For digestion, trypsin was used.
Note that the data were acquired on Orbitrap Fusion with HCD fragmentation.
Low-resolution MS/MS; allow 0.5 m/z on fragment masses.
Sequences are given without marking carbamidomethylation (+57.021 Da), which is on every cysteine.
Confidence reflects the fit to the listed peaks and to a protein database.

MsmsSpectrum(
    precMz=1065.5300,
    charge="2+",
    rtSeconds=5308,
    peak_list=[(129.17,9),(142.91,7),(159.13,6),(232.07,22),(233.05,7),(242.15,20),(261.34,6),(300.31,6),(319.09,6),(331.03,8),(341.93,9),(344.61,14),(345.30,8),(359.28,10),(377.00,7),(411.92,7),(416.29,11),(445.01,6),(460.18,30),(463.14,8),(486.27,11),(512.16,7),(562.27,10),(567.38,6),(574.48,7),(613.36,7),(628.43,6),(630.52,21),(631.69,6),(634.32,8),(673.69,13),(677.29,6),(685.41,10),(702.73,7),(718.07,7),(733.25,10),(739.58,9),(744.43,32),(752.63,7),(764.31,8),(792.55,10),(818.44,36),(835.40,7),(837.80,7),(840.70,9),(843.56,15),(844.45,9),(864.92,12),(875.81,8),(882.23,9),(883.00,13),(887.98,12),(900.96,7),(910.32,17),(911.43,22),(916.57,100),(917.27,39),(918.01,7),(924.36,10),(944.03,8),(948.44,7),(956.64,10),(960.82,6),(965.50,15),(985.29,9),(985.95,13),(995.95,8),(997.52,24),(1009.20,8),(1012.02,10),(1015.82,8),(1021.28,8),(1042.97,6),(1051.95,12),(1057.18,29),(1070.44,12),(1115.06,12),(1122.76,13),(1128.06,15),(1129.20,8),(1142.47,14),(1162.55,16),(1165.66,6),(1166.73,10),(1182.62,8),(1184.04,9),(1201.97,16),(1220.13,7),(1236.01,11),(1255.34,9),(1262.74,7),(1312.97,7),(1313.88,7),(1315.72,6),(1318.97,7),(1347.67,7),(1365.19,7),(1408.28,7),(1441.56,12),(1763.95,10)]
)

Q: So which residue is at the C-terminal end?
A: R, arginine.

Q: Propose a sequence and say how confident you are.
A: LQMGGSDQWGNIVNGIDLGR
Certainty: 0.90

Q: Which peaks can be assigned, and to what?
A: [(232.07, "y2"), (460.18, "y4"), (630.52, "y6"), (744.43, "y7"), (843.56, "y8"), (956.64, "y9"), (1070.44, "y10"), (1313.88, "y12"), (1441.56, "y13"), (1009.20, "y19++"), (242.15, "b2"), (574.48, "b6"), (613.36, "y6-NH3"), (985.29, "b9-H2O"), (345.30, "y3 or a3"), (159.13, "imm. W"), (631.69, "y6 iso1"), (844.45, "y8 iso1")]

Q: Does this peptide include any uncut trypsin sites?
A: There are none.

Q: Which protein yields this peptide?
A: Tyrosine--tRNA ligase (tyrS, A0AAX3W9T0), residues 199 to 218.